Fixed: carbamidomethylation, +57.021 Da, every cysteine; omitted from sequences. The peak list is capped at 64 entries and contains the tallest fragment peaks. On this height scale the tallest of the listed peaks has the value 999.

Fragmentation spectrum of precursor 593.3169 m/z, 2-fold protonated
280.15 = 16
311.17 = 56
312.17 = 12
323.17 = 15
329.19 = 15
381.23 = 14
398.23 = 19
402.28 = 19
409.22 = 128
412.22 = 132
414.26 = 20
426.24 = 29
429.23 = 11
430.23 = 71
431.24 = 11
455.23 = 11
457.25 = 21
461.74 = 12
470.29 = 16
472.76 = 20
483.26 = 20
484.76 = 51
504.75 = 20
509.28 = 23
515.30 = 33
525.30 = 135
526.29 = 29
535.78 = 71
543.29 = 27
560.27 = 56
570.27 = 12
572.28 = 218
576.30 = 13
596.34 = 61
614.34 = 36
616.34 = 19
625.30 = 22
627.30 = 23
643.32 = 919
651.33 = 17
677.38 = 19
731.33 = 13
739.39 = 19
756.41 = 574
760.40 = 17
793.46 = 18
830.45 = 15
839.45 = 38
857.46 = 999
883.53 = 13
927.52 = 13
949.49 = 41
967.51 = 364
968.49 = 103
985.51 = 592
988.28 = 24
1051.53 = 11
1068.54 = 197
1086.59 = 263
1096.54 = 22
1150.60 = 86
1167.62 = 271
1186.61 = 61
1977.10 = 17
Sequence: VTQTIAYFSR [confident]
PTMs: none; Monoisotopic mass: 1184.6190 Da; Explained intensity: 76%; Cleavages seen: 6 of 9; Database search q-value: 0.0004; Taxon: Phytophthora nicotianae; Observed mass: 1184.619 Da; Residues the ladder does not order: V1-T2, F8-R10
Peaks accounted for: 311.17 (b3-H2O), 329.19 (b3), 409.22 (y3), 412.22 (b4-H2O), 429.23 (y7(2+)), 430.23 (b4), 525.30 (b5-H2O), 526.29 (b5-NH3), 572.28 (y4), 596.34 (b6-H2O), 614.34 (b6), 625.30 (y5-H2O), 643.32 (y5), 739.39 (y6-NH3), 756.41 (y6), 760.40 (b7-NH3), 839.45 (y7-H2O), 857.46 (y7), 967.51 (y8-H2O), 968.49 (y8-NH3), 985.51 (y8), 1068.54 (y9-H2O)

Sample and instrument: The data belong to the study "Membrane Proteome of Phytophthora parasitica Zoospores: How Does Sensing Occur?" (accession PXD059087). Taxon: Phytophthora nicotianae. Sample details: material: zoospore flagella membrane fraction; time: zoospore stage; medium: V8 liquid medium, then 2% water agar for 7 days, zoospores released in water; extract: membrane-enriched (Mem-PER), SDS-PAGE gel band in-gel tryptic digest. Digestion protease: trypsin. Data were collected on timsTOF Pro.